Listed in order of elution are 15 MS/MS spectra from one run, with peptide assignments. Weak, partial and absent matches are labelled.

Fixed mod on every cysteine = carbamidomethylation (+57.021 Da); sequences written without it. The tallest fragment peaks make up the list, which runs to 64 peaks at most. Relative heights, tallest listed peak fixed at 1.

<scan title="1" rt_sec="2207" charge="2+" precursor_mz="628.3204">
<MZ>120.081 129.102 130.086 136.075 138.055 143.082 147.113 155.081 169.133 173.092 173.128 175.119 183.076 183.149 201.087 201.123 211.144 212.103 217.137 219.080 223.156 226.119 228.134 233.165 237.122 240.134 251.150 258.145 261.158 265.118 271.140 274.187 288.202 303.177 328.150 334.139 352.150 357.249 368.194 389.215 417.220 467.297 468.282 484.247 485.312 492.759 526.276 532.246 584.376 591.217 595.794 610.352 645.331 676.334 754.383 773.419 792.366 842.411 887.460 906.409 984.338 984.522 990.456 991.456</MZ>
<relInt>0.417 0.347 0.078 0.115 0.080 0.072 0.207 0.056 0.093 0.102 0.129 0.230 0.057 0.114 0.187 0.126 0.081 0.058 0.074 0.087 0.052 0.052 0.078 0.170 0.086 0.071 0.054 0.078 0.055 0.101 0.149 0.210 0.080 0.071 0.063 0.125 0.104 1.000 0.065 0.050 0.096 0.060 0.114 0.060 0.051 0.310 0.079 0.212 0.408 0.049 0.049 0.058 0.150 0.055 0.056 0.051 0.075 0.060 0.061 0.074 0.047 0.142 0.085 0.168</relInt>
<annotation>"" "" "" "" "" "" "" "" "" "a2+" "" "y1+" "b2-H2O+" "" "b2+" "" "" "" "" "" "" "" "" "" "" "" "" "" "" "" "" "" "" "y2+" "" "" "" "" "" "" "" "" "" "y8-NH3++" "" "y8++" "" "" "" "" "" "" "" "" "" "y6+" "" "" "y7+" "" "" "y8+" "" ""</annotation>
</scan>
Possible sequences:
* EAAPNEELVQR, 0.99
Error: +4.6 ppm
Bond coverage: 6 of 10
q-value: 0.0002
Another precursor seems to contribute: EAFNM(ox)IDQNR/2 at m/z 627.28, with y3+ 417.220, y4+ 532.246, y5+ 645.331, y6+ 792.366, y7+ 906.409

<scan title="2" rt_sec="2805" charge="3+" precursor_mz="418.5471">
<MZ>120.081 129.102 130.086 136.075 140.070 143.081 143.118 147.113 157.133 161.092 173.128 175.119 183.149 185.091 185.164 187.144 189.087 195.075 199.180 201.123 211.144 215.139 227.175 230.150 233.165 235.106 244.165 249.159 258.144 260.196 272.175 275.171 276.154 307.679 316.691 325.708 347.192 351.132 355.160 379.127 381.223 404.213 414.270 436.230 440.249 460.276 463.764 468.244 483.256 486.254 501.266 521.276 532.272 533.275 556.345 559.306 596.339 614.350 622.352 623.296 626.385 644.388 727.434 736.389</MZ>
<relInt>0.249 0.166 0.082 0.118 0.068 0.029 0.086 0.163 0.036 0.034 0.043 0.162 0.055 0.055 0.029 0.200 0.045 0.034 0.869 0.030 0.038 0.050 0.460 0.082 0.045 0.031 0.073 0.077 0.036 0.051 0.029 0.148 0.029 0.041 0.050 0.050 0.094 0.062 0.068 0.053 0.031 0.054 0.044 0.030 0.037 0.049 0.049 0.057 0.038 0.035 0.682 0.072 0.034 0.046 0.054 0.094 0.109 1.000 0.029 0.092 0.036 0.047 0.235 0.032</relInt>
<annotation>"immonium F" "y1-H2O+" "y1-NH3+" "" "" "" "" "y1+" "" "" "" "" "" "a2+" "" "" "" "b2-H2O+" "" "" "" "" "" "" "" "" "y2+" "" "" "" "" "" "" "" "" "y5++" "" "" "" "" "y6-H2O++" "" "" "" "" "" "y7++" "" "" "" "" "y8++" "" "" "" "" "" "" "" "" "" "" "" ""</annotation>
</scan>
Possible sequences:
* (pyro)-QTDFEHRIPK, 0.90
Error: -0.4 ppm
Bond coverage: 5 of 9
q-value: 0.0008

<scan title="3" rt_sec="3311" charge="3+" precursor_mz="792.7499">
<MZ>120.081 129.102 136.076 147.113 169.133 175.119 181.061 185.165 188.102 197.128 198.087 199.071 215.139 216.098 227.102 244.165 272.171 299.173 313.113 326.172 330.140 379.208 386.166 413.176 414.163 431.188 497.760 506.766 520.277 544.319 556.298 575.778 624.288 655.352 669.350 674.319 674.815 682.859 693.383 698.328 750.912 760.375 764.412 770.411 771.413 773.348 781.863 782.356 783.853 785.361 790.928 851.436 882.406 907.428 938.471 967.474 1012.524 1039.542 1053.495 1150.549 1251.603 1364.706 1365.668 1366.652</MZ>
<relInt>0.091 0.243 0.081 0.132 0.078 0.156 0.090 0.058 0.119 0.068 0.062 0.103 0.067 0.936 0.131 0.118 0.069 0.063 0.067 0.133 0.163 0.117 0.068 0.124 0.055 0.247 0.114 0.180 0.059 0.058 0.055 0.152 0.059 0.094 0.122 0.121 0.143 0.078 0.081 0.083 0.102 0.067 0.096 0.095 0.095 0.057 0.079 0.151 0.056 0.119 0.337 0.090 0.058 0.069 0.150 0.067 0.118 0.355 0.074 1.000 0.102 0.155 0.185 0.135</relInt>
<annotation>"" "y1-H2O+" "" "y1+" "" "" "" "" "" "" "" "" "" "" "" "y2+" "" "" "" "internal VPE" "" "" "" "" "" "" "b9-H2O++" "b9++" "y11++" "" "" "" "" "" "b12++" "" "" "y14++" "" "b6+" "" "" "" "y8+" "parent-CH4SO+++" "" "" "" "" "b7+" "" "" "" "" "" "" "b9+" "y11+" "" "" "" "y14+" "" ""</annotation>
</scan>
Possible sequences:
* RM(ox)EPPASKVPEVPTAPATDAAPK, 0.90
Error: +5.2 ppm
Bond coverage: 7 of 22
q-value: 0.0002

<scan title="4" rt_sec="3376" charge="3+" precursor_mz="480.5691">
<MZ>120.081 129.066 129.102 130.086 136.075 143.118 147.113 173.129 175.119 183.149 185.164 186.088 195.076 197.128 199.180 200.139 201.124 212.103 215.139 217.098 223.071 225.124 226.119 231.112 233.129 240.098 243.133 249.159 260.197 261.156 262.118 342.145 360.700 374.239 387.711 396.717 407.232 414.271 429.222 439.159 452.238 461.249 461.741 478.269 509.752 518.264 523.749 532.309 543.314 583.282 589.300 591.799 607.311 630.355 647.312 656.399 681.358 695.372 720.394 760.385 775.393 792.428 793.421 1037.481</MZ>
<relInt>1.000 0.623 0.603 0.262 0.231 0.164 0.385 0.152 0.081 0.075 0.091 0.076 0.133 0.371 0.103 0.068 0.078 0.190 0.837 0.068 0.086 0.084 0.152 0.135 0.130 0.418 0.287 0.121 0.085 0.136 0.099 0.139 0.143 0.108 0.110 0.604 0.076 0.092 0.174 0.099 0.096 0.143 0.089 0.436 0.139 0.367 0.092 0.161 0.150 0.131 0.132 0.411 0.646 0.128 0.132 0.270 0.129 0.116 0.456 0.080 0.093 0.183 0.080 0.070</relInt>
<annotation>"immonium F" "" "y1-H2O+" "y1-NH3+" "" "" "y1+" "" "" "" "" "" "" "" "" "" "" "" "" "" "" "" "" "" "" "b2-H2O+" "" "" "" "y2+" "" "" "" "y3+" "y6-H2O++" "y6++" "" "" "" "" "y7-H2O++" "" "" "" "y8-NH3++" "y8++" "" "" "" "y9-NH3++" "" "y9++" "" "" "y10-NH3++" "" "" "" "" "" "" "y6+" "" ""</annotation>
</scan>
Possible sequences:
* EQFNEFRDLNK, 0.99
Error: +1.0 ppm
Bond coverage: 6 of 10
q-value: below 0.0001

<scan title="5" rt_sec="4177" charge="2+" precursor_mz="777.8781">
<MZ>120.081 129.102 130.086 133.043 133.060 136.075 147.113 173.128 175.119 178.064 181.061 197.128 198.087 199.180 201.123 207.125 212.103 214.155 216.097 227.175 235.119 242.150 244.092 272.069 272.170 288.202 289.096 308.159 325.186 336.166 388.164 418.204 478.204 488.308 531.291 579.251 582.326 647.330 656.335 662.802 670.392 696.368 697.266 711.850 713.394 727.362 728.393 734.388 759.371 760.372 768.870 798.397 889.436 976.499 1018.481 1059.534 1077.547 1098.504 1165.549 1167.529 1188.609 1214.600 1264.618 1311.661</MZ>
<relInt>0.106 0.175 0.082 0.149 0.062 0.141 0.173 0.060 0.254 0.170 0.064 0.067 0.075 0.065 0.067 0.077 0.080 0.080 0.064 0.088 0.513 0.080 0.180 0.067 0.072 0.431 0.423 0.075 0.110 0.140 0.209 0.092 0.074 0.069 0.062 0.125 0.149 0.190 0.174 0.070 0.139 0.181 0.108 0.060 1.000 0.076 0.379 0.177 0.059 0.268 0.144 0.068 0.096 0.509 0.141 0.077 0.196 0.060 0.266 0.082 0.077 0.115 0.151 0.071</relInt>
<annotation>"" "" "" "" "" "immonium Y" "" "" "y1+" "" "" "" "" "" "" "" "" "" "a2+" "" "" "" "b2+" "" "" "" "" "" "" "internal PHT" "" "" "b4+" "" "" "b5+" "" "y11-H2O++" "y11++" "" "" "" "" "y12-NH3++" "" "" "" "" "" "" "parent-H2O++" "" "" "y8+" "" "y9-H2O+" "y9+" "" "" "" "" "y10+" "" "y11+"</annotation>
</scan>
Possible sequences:
* DQPHTPAWNAVYR, 0.90
Error: +2.6 ppm
Bond coverage: 5 of 12
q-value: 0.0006
Another precursor seems to contribute: CQVFEETQIGGER/2 at m/z 776.86, with b2+ 289.096, b3+ 388.164, y4+ 418.204, y5+ 531.291, y8+ 889.436, y9+ 1018.481, y10+ 1165.549, y11+ 1264.618

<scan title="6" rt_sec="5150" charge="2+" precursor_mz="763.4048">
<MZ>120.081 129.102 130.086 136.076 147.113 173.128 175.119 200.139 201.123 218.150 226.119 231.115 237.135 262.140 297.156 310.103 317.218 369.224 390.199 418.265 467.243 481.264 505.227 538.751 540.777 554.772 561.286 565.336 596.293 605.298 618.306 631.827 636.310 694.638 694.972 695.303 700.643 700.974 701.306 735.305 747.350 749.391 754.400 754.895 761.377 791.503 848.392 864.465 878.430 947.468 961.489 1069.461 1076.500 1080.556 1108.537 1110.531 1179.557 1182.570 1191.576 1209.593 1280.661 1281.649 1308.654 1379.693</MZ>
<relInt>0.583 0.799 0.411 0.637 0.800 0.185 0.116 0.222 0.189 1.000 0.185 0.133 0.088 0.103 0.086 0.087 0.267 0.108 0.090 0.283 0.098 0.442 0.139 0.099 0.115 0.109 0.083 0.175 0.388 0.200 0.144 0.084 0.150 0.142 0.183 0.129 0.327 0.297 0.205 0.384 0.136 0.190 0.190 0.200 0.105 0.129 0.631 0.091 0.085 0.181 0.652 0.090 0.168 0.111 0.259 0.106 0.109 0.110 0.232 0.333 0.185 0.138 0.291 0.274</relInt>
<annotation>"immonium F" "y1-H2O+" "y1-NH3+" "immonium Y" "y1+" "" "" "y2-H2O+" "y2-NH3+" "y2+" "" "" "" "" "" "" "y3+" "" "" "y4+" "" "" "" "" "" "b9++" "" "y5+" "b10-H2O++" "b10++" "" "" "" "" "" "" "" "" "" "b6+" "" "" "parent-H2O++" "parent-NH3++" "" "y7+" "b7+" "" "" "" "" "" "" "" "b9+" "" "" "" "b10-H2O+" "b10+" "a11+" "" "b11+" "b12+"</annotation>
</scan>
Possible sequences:
* YNREGDLLFTVAK, 0.99
Error: +0.9 ppm
Bond coverage: 7 of 12
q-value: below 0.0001

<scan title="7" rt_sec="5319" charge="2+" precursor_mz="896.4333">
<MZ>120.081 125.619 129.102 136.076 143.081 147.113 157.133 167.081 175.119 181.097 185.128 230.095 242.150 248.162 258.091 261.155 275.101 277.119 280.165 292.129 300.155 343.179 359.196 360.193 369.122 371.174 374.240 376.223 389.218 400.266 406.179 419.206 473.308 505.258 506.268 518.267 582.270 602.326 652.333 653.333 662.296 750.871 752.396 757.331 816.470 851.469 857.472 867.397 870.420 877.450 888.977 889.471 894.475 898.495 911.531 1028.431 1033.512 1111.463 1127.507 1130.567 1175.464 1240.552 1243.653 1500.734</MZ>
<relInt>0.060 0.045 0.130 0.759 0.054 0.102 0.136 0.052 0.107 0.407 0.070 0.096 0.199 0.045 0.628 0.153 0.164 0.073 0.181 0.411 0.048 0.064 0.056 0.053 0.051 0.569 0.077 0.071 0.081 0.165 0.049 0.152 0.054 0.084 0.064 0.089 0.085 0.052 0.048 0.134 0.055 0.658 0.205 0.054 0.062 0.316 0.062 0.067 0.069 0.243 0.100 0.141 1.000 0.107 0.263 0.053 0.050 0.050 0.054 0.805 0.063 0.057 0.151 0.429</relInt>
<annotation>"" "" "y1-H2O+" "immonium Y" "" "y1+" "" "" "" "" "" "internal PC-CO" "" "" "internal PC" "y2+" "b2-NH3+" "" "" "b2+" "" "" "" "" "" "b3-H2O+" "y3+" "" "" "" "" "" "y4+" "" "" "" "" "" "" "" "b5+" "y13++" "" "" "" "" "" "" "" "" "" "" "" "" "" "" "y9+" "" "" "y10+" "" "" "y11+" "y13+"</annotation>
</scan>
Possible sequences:
* YQPCLPSTQEDVINK, 0.99
Error: +0.6 ppm
Bond coverage: 8 of 14
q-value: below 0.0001

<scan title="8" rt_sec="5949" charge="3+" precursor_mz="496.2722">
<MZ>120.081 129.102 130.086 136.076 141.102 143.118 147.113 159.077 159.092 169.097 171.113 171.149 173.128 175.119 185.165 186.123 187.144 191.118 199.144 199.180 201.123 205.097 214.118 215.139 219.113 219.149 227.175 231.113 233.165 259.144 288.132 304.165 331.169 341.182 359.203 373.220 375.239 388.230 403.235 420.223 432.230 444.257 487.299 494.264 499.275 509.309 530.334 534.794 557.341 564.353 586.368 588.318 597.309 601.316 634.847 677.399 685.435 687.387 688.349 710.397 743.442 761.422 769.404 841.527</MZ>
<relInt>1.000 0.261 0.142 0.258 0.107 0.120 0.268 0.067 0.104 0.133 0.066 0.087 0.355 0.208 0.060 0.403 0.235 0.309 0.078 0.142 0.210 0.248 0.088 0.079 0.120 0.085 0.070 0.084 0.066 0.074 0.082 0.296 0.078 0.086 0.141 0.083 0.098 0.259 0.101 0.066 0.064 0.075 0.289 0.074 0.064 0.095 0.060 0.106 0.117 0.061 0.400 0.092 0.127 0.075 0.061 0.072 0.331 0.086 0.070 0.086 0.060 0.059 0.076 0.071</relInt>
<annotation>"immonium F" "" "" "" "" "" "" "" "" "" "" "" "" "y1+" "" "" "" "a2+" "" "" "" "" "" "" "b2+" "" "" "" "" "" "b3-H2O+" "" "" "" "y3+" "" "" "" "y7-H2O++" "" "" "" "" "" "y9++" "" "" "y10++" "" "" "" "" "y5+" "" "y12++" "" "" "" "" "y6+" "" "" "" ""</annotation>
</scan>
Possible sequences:
* AFSIASSLLTHPSR, 0.99
Error: +0.5 ppm
Bond coverage: 7 of 13
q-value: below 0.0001

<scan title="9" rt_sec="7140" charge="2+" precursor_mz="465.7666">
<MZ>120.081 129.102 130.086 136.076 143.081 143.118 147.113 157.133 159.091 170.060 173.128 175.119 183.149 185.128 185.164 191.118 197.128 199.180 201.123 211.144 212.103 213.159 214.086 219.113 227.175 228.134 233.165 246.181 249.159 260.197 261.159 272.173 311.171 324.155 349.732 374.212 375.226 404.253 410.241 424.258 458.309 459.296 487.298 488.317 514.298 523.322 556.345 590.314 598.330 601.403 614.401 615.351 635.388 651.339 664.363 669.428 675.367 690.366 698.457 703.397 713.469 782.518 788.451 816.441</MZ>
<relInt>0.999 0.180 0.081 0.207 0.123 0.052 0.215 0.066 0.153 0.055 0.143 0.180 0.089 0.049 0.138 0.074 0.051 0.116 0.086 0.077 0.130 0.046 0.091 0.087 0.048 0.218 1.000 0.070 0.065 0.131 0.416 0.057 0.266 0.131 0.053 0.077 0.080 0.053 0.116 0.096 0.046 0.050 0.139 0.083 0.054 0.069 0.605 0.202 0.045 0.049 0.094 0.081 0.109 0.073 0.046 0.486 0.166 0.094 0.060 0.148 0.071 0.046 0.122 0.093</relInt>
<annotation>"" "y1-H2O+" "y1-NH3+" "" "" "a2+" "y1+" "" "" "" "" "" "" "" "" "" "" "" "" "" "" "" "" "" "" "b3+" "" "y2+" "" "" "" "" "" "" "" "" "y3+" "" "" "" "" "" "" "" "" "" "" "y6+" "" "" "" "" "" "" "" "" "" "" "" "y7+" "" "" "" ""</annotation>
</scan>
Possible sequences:
* IGGIGASEVK, 0.90
Error: +0.5 ppm
Bond coverage: 5 of 9
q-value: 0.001
Another precursor seems to contribute: FIIPNVVK/2 at m/z 465.29, with b2+ 261.159, y4+ 459.296, y5+ 556.345, y6+ 669.428, y7+ 782.518

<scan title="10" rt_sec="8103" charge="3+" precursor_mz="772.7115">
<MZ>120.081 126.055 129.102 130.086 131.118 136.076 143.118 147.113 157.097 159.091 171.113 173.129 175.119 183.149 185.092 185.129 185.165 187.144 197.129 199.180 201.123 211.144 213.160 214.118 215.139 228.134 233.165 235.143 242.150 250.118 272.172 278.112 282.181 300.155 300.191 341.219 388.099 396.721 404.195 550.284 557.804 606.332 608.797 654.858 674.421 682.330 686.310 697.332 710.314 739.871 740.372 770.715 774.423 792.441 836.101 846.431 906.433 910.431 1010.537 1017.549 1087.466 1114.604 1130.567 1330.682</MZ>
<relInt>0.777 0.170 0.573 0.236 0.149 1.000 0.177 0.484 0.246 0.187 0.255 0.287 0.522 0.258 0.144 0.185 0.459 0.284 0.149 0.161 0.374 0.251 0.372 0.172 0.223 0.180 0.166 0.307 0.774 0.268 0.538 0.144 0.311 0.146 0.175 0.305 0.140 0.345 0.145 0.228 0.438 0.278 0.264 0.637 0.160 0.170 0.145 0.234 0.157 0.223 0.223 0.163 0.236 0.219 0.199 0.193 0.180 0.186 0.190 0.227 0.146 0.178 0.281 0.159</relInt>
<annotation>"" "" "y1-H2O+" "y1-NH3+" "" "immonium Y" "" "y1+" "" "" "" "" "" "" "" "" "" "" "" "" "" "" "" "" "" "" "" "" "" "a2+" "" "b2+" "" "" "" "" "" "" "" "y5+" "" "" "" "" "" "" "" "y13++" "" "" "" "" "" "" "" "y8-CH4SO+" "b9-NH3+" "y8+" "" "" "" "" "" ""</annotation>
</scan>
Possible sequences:
* NYGGVYVGLPSEAVNM(ox)VSSQTK, 0.60
* something else, 0.40

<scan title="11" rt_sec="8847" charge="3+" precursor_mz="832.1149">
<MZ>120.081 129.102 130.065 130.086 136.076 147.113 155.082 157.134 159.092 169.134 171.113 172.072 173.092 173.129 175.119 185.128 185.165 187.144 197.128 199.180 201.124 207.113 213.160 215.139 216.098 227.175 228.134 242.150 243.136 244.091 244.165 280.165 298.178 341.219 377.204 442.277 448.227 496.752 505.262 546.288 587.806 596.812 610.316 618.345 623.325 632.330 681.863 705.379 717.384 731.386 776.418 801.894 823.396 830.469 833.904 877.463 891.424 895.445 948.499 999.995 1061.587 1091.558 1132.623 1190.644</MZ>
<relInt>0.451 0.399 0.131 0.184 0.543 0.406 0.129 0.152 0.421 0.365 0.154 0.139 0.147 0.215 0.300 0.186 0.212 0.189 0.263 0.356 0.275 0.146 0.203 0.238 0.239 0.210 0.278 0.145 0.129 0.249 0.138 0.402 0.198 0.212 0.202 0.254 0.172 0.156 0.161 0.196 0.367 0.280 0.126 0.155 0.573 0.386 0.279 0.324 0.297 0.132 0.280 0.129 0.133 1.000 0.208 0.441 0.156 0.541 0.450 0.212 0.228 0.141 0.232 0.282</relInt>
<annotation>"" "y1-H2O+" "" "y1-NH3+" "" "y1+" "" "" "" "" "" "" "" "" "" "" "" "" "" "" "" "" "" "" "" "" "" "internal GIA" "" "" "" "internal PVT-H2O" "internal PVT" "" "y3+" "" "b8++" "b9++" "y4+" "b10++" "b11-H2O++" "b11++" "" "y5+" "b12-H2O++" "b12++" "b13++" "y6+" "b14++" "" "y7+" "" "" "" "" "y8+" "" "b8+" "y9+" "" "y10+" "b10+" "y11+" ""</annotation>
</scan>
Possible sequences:
* M(ox)QLHGIAQPVTAVALATASLQTEK, 0.99
Error: -1.3 ppm
Bond coverage: 15 of 23
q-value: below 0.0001

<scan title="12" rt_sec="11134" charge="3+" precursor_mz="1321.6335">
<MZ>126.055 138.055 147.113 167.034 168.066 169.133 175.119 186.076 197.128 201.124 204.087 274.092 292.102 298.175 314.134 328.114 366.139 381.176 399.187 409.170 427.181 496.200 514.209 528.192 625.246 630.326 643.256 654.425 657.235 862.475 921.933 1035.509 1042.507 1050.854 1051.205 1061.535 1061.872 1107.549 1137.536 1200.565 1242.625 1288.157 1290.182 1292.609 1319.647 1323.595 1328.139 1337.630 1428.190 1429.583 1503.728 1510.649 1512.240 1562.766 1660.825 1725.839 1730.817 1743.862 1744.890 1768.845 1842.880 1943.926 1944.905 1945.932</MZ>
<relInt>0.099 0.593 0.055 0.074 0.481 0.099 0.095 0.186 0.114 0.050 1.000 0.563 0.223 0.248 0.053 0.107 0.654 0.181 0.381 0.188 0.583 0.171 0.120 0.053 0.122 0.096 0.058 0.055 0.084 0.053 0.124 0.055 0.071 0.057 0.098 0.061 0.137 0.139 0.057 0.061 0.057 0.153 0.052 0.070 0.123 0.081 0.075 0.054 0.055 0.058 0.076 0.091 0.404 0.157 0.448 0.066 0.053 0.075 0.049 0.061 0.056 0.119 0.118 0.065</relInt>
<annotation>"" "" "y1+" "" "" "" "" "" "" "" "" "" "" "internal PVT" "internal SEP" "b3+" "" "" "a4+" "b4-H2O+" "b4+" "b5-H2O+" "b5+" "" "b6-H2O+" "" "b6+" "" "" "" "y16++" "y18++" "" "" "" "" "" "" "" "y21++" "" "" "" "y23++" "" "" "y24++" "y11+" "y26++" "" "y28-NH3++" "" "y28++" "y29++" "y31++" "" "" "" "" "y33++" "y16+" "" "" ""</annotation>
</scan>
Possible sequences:
* (pyro)-QDTVSEPVTPASLAALQSDVQPVGHDYVEEVRNDEGK, 0.90
Error: -0.8 ppm
Bond coverage: 14 of 36
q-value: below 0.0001

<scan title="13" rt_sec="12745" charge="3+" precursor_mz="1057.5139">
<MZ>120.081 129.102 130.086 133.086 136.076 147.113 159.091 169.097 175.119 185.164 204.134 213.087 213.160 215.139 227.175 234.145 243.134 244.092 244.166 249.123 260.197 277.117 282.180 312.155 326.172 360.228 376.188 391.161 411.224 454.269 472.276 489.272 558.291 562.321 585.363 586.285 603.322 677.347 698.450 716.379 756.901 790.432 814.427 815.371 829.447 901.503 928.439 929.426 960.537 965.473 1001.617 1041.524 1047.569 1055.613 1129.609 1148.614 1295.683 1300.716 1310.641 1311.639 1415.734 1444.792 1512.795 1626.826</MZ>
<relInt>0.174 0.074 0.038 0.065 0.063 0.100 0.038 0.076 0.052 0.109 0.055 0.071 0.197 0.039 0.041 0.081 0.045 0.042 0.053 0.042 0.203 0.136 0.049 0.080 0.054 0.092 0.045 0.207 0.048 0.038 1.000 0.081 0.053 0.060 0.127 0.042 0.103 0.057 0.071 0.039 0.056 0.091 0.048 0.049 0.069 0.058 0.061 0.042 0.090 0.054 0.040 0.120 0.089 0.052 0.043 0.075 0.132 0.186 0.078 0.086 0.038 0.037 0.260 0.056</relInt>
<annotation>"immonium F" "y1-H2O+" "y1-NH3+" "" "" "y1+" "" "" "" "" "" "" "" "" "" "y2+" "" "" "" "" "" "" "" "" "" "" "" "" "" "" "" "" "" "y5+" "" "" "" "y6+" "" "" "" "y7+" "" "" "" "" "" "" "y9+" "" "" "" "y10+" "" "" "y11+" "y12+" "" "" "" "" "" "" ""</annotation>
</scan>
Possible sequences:
* TTDEELEEM(ox)LESGNPAIFTSGIIDSQISK, 0.90
Error: +10.7 ppm
Bond coverage: 9 of 28
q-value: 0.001
Another precursor seems to contribute: IVFENPDPSDGFVLIPDLK/2 at m/z 1058.06, with b2+ 213.160, y2+ 260.197, b3+ 360.228, y4+ 472.276, b4+ 489.272, y5+ 585.363, y6+ 698.450, y12+ 1300.716, y13+ 1415.734, y14+ 1512.795

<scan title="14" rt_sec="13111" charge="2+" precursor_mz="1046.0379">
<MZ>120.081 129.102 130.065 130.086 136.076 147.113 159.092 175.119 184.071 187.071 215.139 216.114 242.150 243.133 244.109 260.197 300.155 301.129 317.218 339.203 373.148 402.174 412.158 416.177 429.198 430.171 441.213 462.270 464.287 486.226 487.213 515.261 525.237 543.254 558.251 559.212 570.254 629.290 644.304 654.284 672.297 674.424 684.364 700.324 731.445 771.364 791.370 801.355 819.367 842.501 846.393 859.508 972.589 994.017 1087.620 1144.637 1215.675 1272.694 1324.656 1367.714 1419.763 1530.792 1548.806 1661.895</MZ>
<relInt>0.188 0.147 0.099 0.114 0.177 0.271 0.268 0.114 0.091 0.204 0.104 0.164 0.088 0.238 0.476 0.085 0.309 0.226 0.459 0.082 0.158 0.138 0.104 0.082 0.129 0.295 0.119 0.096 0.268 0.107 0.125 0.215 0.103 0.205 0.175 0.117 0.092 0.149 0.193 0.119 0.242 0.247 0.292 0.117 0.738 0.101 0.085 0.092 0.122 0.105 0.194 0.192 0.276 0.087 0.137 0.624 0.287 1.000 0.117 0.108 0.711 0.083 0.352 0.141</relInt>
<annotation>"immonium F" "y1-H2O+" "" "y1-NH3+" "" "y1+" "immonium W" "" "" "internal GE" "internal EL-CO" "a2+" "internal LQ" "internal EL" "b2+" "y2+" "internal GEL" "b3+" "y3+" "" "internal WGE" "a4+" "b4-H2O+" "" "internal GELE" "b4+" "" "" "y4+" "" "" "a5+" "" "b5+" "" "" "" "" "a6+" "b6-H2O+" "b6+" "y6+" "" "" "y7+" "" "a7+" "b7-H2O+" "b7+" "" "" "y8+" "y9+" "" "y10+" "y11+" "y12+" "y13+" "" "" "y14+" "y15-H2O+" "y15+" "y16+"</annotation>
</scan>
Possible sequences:
* GWGELEFGAGDLQGPLFGLK, 0.99
Error: +6.7 ppm
Bond coverage: 17 of 19
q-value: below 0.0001

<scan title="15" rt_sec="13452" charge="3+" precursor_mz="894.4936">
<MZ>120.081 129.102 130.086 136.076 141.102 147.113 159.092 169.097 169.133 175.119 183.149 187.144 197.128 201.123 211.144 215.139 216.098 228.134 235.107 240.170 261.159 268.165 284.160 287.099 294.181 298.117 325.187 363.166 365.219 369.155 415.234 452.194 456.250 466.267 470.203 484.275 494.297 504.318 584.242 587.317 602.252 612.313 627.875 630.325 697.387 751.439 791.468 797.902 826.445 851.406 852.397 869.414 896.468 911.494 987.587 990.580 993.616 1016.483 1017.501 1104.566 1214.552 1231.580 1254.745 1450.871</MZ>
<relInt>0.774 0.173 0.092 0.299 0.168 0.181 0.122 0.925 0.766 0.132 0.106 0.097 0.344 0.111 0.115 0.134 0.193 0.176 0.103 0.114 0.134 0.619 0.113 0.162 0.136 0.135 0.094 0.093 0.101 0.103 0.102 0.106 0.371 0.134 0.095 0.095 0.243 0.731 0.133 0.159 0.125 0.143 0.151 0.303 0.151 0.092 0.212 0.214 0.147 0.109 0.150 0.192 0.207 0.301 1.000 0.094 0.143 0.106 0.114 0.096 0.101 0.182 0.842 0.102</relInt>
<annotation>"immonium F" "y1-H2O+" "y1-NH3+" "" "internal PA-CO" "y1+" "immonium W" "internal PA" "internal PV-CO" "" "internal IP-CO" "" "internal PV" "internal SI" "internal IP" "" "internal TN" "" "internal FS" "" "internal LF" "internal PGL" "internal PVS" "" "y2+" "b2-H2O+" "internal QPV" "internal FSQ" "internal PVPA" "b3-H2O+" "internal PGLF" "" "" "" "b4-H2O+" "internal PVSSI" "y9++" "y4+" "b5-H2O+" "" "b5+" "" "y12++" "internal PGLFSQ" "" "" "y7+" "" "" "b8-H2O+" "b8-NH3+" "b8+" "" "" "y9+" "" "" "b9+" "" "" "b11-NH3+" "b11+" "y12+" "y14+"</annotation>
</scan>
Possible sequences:
* EWATNPGLFSQPVPAVPVSSIPLFK, 0.90
Error: +12.1 ppm
Bond coverage: 10 of 24
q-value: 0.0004

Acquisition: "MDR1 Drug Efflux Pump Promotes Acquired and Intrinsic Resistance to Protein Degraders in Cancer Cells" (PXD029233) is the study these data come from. Sample origin: Homo sapiens. The study asks how cancer cells acquire resistance to PROTAC protein degraders. Total proteomes of degrader-resistant cancer cell lines, such as MZ1-resistant SUM159 cells, were compared with parental cells to identify resistance mechanisms, which pointed to the drug efflux pump MDR1. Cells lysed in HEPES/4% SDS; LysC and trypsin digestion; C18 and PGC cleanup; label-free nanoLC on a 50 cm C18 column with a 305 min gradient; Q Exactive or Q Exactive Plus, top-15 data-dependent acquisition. Sample details: strain: SUM159; material: cancer cells; resistance: MZ1-resistant; extract: total proteome. The peptides come from proteins digested with trypsin. Fragment ions were generated by HCD.